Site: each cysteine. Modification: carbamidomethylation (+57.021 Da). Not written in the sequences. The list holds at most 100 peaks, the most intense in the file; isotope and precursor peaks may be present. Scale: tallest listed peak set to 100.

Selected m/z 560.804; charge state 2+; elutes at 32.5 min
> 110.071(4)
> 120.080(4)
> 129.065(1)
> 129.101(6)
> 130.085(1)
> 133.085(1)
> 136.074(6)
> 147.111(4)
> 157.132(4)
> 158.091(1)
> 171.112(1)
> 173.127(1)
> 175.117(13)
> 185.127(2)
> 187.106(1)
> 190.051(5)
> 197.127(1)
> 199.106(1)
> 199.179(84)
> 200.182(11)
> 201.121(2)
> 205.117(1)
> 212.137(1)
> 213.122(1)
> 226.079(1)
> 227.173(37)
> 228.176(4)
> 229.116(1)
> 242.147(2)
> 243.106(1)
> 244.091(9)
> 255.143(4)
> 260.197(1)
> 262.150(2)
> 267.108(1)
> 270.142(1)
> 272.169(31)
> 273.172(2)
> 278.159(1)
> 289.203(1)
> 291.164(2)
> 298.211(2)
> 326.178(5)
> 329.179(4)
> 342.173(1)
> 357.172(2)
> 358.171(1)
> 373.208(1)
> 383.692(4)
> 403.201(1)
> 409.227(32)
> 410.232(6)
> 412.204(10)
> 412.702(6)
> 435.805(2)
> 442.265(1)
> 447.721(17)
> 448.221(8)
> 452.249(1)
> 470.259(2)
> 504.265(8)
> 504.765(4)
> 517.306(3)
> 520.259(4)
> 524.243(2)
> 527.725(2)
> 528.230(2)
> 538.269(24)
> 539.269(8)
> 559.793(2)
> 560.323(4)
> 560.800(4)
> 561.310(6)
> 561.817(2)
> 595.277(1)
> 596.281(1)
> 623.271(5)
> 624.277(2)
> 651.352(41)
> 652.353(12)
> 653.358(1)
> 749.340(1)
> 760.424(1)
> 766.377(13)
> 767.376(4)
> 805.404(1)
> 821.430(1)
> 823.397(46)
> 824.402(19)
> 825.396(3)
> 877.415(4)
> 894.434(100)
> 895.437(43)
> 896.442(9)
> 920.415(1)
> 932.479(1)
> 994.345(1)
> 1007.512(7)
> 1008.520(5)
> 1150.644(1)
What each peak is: 175.117 [y1+ +R] | 272.169 [y2+ +P] | 409.227 [y3+ +H] | 538.269 [y4+ +E] | 651.352 [y5+ +I] | 326.178 [y5++] | 766.377 [y6+ +D] | 383.692 [y6++] | 823.397 [y7+ +G] | 412.204 [y7++] | 894.434 [y8+ +A] | 447.721 [y8++] | 1007.512 [y9+ +L] | 504.265 [y9++] | 227.173 [b2+ +LL] | 298.211 [b3+ +A] | 470.259 [b5+ +GD] | 158.091 [y1-NH3+] | 255.143 [y2-NH3+] | 520.259 [y4-H2O+] | 403.201 [y7-H2O++] | 877.415 [y8-NH3+] | 452.249 [b5-H2O+] | 199.179 [a2+] | 442.265 [a5+] | 560.800 [prec++] | 129.065 [internal AG] | 157.132 [internal LA-CO] | 185.127 [internal LA] | 201.121 [internal DI-CO] | 229.116 [internal DI] | 242.147 [internal LAG] | 244.091 [internal AGD] | 267.108 [internal EH] | 357.172 [internal LAGD] | 110.071 [imm H] | 200.182 [a2+ iso1] | 228.176 [b2+ iso1] | 273.172 [y2+ iso1] | 410.232 [y3+ iso1] | 412.702 [y7++ iso1] | 448.221 [y8++ iso1] | 504.765 [y9++ iso1] | 539.269 [y4+ iso1] | 652.353 [y5+ iso1] | 653.358 [y5+ iso2] | 767.376 [y6+ iso1] | 824.402 [y7+ iso1] | 895.437 [y8+ iso1] | 896.442 [y8+ iso2] | 1008.520 [y9+ iso1]
Likeliest peptide: LLAGDIEHPR (almost certain, 99%)
Calculated mass: 1119.6037 Da | Cleavages seen: 9 of 9 | Source protein: Prolow-density lipoprotein receptor-related protein 1 (LRP1, Q07954) | Residues: 1381-1390 | Protein's organism: Homo sapiens

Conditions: The sample originates from Homo sapiens. Acquired with HCD fragmentation.